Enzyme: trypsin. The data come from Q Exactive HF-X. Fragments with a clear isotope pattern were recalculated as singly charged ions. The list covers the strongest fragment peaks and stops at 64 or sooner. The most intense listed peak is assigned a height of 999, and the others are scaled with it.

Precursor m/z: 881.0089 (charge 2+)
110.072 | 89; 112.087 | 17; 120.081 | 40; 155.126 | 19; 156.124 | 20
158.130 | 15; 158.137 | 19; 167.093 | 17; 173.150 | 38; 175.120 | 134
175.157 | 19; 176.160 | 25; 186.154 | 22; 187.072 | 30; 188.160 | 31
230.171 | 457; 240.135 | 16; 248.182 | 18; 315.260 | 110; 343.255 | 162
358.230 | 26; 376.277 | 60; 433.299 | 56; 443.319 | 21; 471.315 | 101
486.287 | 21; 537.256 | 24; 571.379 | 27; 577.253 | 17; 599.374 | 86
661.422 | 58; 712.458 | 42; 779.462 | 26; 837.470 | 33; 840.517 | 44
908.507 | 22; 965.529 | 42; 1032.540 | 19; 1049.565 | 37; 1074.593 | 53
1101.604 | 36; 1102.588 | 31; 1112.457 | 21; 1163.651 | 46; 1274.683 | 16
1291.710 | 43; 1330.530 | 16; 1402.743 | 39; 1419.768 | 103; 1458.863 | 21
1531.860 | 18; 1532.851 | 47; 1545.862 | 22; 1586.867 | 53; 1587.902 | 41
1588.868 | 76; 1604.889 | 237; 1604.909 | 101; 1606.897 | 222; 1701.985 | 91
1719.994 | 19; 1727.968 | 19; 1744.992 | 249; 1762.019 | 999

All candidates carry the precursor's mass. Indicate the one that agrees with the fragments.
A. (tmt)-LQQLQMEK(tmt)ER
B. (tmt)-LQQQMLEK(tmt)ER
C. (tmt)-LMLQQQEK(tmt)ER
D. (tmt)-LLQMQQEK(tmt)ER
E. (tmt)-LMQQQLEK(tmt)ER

Option A, (tmt)-LQQLQMEK(tmt)ER. b and y ions matched in the spectrum: 8 for A, 6 for B, 4 for C, 4 for D and 4 for E.

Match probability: 99%
Annotated peaks: cleaved tag = 230.171 | b1 = 343.255 | y1 = 175.120 | a1 = 315.260 | b2 = 471.315 | b3 = 599.374 | y3 = 661.422 | b5 = 840.517 | b4 = 712.458 | y6 = 1049.565 | a3 = 571.379 | a2 = 443.319 | y6-NH3 = 1032.540 | immonium R-NH3 = 112.087